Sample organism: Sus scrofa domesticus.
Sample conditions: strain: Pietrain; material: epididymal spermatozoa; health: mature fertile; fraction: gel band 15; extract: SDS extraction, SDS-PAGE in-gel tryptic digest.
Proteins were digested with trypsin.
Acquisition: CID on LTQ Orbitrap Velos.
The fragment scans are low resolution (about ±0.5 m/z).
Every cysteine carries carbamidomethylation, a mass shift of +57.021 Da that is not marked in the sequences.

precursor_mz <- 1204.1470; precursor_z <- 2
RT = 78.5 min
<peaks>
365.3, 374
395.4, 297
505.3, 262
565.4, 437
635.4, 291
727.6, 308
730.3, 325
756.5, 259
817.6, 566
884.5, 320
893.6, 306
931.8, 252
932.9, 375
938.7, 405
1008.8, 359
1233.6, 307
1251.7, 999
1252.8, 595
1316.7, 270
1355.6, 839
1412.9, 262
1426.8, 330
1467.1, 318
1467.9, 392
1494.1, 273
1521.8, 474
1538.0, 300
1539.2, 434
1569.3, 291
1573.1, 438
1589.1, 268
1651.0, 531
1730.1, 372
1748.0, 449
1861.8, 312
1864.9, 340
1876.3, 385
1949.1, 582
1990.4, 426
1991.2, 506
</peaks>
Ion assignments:
y8: 817.6
y12: 1251.7
y14 +SQ[Deamidated]: 1467.9
y15 +A: 1539.2
y18 +PLL: 1861.8
y18^2: 931.8
y19 +S: 1949.1
b7: 756.5
b19: 1990.4
y12+i: 1252.8
Putative peptide: TPFISPLLASQ[Deamidated]SM[Oxidation]SIGTQIGTLK
Conf.: probable
Also possible: none found
Mods: deamidation on Q11 and oxidation on M13; Formula: C107H179N25O35S; Error: +3.3 ppm; Backbone bonds with an ion: 8 of 22; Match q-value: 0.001; Measured neutral mass: 2406.279 Da